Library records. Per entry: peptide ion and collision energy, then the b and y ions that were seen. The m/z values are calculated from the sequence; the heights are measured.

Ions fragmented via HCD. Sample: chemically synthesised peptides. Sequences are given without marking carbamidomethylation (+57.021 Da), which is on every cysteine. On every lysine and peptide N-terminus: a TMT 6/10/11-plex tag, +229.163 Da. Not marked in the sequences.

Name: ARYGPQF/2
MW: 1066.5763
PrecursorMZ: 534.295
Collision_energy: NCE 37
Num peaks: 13
166.0863 33 y1
294.1448 7 y2
301.2073 10 b1
339.2003 30 b4(2+)
387.7266 100 b5(2+)
391.1976 33 y3
448.2191 10 y4
451.7559 80 b6(2+)
457.3084 17 b2
677.3932 7 b4
767.3835 10 y6
774.4460 20 b5
902.5046 10 b6

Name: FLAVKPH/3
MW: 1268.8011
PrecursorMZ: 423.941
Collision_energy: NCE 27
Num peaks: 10
156.0768 11 y1
253.1295 23 y2
305.6974 2 y3(2+)
377.2386 2 b1
490.3227 3 b2
509.3467 100 b5(2+)
557.8730 3 b6(2+)
561.3598 8 b3
610.3874 1 y3
660.4282 3 b4

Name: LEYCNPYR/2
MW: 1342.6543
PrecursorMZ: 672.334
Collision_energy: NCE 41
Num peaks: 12
175.1190 100 y1
338.1823 4 y2
343.2543 40 b1
435.2350 29 y3
472.2969 89 b2
549.2780 14 y4
635.3602 56 b3
709.3086 13 y5
795.3909 52 b4
872.3719 38 y6
909.4338 53 b5
1001.4146 26 y7

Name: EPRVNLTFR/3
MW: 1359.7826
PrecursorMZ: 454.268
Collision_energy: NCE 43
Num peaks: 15
175.1190 87 y1
306.6870 19 b3(2+)
322.1874 18 y2
356.2212 2 b4(2+)
359.2128 100 b1
413.2426 31 b5(2+)
423.2350 21 y3
453.2694 3 y7(2+)
469.7847 5 b6(2+)
501.7958 53 y8(2+)
520.3085 4 b7(2+)
536.3191 12 y4
593.8427 2 b8(2+)
650.3621 17 y5
749.4304 13 y6

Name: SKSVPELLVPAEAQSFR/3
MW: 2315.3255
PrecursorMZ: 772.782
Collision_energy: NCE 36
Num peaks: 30
175.1190 5 y1
322.1874 1 y2
337.7337 2 b2(2+)
369.1825 3 y6(2+)
381.2497 13 b3(2+)
409.2194 2 y3
430.7839 36 b4(2+)
453.2274 12 y8(2+)
479.3103 2 b5(2+)
537.2780 2 y4
543.8316 69 b6(2+)
600.3737 87 b7(2+)
608.3151 12 y5
656.9156 66 b8(2+)
674.4601 2 b2
706.4499 17 b9(2+)
737.3577 8 y6
761.4922 6 b3
808.3948 11 y7
860.5605 13 b4
905.4476 100 y8
1004.5160 16 y9
1086.6559 5 b6
1117.6000 9 y10
1199.7400 7 b7
1230.6841 4 y11
1312.8241 6 b8
1359.7267 2 y12
1411.8925 3 b9
1456.7794 13 y13

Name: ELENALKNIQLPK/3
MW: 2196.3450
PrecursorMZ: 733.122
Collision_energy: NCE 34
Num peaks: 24
237.1679 1 y2(2+)
359.2128 24 b1
376.2757 10 y1
472.2969 10 b2
473.3285 100 y2
586.4125 20 y3
601.3395 13 b3
628.8843 32 b7(2+)
649.9316 14 y7(2+)
685.9058 50 b8(2+)
706.4737 9 y8(2+)
714.4711 24 y4
741.9922 9 y9(2+)
742.4479 45 b9(2+)
786.4195 8 b5
799.0137 11 y10(2+)
806.4772 46 b10(2+)
827.5552 7 y5
863.0192 35 b11(2+)
863.5350 32 y11(2+)
899.5035 5 b6
911.5456 1 b12(2+)
920.0770 9 y12(2+)
941.5981 8 y6

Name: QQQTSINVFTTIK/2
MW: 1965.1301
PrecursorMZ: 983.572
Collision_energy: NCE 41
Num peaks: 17
358.2288 100 b1
376.2757 94 y1
486.2874 65 b2
489.3598 34 y2
590.4075 25 y3
614.3459 50 b3
691.4551 23 y4
715.3936 34 b4
802.4257 52 b5
838.5236 21 y5
915.5097 18 b6
937.5920 5 y6
1029.5526 42 b7
1051.6349 7 y7
1128.6211 13 b8
1251.7510 3 y9
1275.6895 3 b9

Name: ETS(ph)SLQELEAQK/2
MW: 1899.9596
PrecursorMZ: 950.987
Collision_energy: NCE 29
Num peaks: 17
359.2128 48 b1
376.2757 100 y1
460.2605 25 b2
504.3343 31 y2
575.3714 59 y3
627.2589 3 b3
704.4140 31 y4
817.4981 32 y5
827.3749 12 b5
946.5406 54 y6
955.4335 12 b6
1074.5992 22 y7
1084.4761 9 b7
1197.5602 6 b8
1274.7153 28 y9
1326.6028 7 b9
1525.6985 5 b11

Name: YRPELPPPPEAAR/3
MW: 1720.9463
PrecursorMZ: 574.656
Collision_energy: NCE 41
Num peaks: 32
175.1190 45 y1
246.1561 3 y2
272.1479 5 y5(2+)
275.1710 12 b2(2+)
317.1932 26 y3
320.6743 22 y6(2+)
323.6974 6 b3(2+)
369.2007 13 y7(2+)
388.2186 100 b4(2+)
393.2336 8 b1
417.7271 7 y8(2+)
444.7607 73 b5(2+)
446.2358 4 y4
493.2870 80 b6(2+)
541.8134 41 b7(2+)
543.2885 38 y5
549.3347 6 b2
590.3398 14 b8(2+)
638.8662 2 b9(2+)
640.3413 67 y6
646.3874 3 b3
665.3673 1 y12(2+)
703.3875 14 b10(2+)
737.3940 60 y7
738.9061 2 b11(2+)
774.4246 7 b12(2+)
775.4300 32 b4
834.4468 46 y8
888.5141 12 b5
947.5309 8 y9
985.5668 2 b6
1173.6262 11 y11

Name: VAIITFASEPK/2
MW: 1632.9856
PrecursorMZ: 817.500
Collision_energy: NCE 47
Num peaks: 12
329.2386 68 b1
376.2757 17 y1
400.2757 100 b2
473.3285 49 y2
513.3598 39 b3
602.3711 2 y3
626.4438 12 b4
689.4031 2 y4
727.4915 6 b5
760.4402 1 y5
874.5599 1 b6
945.5970 1 b7

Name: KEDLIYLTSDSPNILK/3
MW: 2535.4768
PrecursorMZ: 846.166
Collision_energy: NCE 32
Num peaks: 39
358.7390 3 b2(2+)
376.2757 39 y1
407.2734 22 y5(2+)
416.2525 56 b3(2+)
450.7894 5 y6(2+)
472.7945 29 b4(2+)
489.3598 48 y2
529.3365 68 b5(2+)
587.4281 2 b1
602.3428 2 y9(2+)
602.4438 14 y3
610.8682 100 b6(2+)
658.8848 1 y10(2+)
667.4102 68 b7(2+)
716.4868 13 y4
717.9341 29 b8(2+)
761.4501 6 b9(2+)
813.5396 59 y5
818.9636 49 b10(2+)
831.4976 8 b3
862.4796 32 b11(2+)
900.5716 27 y6
911.0059 1 b12(2+)
944.5817 7 b4
968.0274 7 b13(2+)
1015.5985 13 y7
1024.5695 4 b14(2+)
1057.6658 12 b5
1081.1115 1 b15(2+)
1102.6306 17 y8
1203.6782 19 y9
1220.7291 8 b6
1316.7623 6 y10
1333.8131 6 b7
1434.8608 2 b8
1479.8257 4 y11
1636.9198 3 b10
1705.9938 2 y13
1723.9518 3 b11

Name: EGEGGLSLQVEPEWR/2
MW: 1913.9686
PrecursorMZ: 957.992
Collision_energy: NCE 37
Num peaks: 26
175.1190 43 y1
359.2128 35 b1
361.1983 88 y2
416.2343 24 b2
490.2408 1 y3
545.2769 30 b3
587.2936 100 y4
602.2983 11 b4
659.3198 27 b5
716.3362 11 y5
772.4039 29 b6
815.4046 11 y6
859.4359 39 b7
943.4632 10 y7
972.5200 25 b8
1056.5472 9 y8
1100.5785 42 b9
1143.5793 14 y9
1199.6470 17 b10
1256.6633 3 y10
1313.6848 6 y11
1328.6896 23 b11
1370.7063 21 y12
1499.7489 4 y13
1554.7849 5 b13
1556.7704 17 y14

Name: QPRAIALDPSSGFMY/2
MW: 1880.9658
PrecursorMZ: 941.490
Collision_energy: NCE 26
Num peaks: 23
182.0812 1 y1
313.1216 9 y2
358.2288 12 b1
460.1901 2 y3
490.3161 1 b7(2+)
547.8296 100 b8(2+)
596.3560 1 b9(2+)
604.2435 2 y5
639.8720 3 b10(2+)
683.3880 4 b11(2+)
711.8987 18 b12(2+)
785.4330 50 b13(2+)
788.3284 53 y7
795.5038 3 b5
850.9532 42 b14(2+)
866.5410 1 b6
903.3553 2 y8
979.6250 6 b7
1094.6520 49 b8
1278.7367 1 b10
1422.7903 1 b12
1524.7516 2 y14
1569.8586 1 b13

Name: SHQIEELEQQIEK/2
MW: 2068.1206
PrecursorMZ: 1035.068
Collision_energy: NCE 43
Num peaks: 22
317.2022 61 b1
376.2757 62 y1
454.2611 70 b2
477.2481 15 b6(2+)
505.3183 39 y2
533.7902 2 b7(2+)
582.3197 100 b3
618.4024 19 y3
695.4038 28 b4
746.4610 9 y4
824.4464 28 b5
874.5195 8 y5
953.4890 26 b6
1003.5621 5 y6
1066.5730 8 b7
1116.6462 4 y7
1195.6156 8 b8
1245.6888 2 y8
1323.6742 4 b9
1374.7314 2 y9
1451.7328 2 b10
1487.8154 1 y10